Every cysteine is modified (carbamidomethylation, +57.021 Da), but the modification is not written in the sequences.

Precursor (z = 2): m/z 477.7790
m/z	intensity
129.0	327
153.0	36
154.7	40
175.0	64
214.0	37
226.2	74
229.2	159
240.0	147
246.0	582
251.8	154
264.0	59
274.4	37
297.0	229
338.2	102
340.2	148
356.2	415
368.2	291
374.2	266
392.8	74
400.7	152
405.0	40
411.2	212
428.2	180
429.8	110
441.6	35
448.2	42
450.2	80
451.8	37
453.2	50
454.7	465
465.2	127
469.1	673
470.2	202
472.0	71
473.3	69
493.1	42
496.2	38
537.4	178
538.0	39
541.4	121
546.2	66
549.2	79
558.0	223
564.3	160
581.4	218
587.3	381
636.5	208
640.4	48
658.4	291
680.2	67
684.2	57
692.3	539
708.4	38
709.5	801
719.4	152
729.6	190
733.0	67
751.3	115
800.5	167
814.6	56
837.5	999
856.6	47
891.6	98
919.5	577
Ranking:
1) GPAAANVQKV (confidence 99%)
Mods: none
Elemental formula: C41H71N13O13
Calculated monoisotopic mass: 953.5294 Da
Precursor error: +14.7 ppm
Matched intensity: 59%
Backbone bonds with an ion: 8 of 9
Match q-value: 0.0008
Protein: Major cold shock protein (cspA2, A0A975BH51)
Species: Desulfonema magnum
Precursor neutral mass: 953.543 Da
Stretches of unproven order: G1-P2
Matched peaks:
226.2: b3+
229.2: y2-NH3+
246.0: y2+
297.0: b4+
340.2: a5+
356.2: y3-H2O+
368.2: b5+
374.2: y3+
400.7: y8++
465.2: b6-NH3+
469.1: precursor-H2O++
473.3: y4+
564.3: b7-NH3+
581.4: b7+
587.3: y5+
640.4: y6-H2O+
658.4: y6+
692.3: b8-NH3+
709.5: b8+
729.6: y7+
800.5: y8+
837.5: b9+

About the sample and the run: Species sampled: Desulfonema magnum str. Montpellier. The protein sample was treated with trypsin for digestion. Data acquired on Bruker Daltonics amaZon series. Fragment m/z values are accurate only to about 0.5.